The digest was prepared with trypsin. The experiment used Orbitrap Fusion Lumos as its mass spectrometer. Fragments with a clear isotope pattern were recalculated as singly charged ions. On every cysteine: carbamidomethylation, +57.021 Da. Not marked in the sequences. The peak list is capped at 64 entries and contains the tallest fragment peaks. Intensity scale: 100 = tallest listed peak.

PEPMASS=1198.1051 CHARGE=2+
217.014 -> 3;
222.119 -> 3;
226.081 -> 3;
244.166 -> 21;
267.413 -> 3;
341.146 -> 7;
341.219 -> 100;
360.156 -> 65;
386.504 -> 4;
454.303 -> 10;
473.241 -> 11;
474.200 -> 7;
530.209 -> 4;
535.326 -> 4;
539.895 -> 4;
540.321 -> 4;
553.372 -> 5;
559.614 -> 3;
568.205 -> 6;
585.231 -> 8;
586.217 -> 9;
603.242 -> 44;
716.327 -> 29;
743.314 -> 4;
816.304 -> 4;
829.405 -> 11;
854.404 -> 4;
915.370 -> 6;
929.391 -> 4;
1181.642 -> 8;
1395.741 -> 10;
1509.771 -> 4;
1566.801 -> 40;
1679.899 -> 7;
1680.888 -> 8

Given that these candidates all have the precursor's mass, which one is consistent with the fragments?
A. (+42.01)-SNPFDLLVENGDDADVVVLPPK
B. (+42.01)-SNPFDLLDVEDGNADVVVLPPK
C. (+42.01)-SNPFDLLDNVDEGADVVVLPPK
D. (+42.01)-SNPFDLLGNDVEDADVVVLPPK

Choice D, (+42.01)-SNPFDLLGNDVEDADVVVLPPK.

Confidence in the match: very high, 99%
Ions assigned: b2-H2O (226.081) | y2 (244.166) | b3 (341.146) | y3 (341.219) | int PFD (360.156) | y4 (454.303) | int PFDL (473.241) | int NPFD (474.200) | y5 (553.372) | b5-H2O (585.231) | b5-NH3 (586.217) | b5 (603.242) | b6 (716.327) | b7 (829.405) | y11 (1181.642) | y13 (1395.741) | y14 (1509.771) | y15 (1566.801) | y16 (1679.899)